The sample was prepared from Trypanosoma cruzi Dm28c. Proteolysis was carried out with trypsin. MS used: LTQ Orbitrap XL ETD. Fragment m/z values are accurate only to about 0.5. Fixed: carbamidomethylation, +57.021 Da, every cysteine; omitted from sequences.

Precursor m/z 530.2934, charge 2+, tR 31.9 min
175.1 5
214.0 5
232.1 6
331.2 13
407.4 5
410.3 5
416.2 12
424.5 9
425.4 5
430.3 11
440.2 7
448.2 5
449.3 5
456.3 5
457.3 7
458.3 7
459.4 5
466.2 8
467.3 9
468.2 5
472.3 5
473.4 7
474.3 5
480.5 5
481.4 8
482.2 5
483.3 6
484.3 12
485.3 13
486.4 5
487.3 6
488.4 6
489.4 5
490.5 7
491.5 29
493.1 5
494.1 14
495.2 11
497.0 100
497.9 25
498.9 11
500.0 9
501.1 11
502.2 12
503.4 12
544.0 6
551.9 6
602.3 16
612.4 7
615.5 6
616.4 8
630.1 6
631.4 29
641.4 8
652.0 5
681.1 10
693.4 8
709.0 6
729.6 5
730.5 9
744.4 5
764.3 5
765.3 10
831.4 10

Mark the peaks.
ion	m/z
y1 +R	175.1
y2 +G	232.1
y3 +V	331.2
y4 +V	430.3
y6 +AT	602.3
y7 +Q	730.5
y8 +T	831.4
y8^2	416.2
b4-18	440.2

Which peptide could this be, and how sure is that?
EVTQATVVGR
Confidence in the match: 0.99

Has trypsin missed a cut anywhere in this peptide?
Count: 0.

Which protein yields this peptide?
Replication Factor A 28 kDa subunit (TCDM_06470, V5DCR9), residues 62 to 71.

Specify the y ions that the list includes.
y1, y2, y3, y4, y6, y7 and y8.

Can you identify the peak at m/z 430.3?
The m/z 430.3 peak is y4, meaning the last 4 residues (VVGR), charge 1+.